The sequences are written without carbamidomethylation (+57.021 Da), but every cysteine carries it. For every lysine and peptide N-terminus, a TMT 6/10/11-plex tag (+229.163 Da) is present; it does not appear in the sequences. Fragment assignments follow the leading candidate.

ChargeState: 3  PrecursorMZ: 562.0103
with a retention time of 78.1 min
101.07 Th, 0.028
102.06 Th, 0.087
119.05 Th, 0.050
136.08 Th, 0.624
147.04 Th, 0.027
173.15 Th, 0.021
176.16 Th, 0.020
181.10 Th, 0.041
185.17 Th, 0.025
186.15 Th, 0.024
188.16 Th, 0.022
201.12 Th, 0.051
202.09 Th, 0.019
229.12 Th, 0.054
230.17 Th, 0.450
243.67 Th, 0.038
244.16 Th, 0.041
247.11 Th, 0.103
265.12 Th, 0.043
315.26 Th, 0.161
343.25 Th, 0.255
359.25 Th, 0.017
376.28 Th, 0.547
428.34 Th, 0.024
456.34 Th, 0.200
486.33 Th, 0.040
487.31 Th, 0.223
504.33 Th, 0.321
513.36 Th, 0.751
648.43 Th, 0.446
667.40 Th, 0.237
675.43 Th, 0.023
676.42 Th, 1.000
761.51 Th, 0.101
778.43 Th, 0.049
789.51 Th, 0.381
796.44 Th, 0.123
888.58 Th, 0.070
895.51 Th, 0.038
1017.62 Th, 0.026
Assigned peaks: 376.28 y1 +K, 504.33 y2 +Q, 667.40 y3 +Y, 796.44 y4 +E, 895.51 y5 +V, 343.25 b1 +I, 456.34 b2 +L, 513.36 b3 +G, 676.42 b4 +Y, 789.51 b5 +I, 888.58 b6 +V, 1017.62 b7 +E, 359.25 y1-NH3, 486.33 y2-H2O, 487.31 y2-NH3, 244.16 y2-NH3++, 778.43 y4-H2O, 315.26 a1, 428.34 a2, 648.43 a4, 761.51 a5, 201.12 int(VE-CO), 229.12 int(VE), 101.07 imm(Q), 102.06 imm(E), 136.08 imm(Y), 230.17 tag ion
Top hit: ILGYIVEYQK
Est. probability: 99%
Other contenders: none in contention
Elemental formula: C75[13C]8H132N14[15N]2O20; Calculated mass: 1683.0013 Da; Share of listed intensity explained: 93%; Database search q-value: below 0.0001; Source protein: Titin (Ttn, A2ASS6); Protein's organism: Mus musculus; Order not shown by the fragments: none

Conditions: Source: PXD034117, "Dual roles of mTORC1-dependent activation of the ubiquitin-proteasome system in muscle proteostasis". The biological material was derived from Mus musculus. Sample details: material: skeletal muscle. Digestion was done with trypsin. What were the spectra measured on? Q Exactive HF.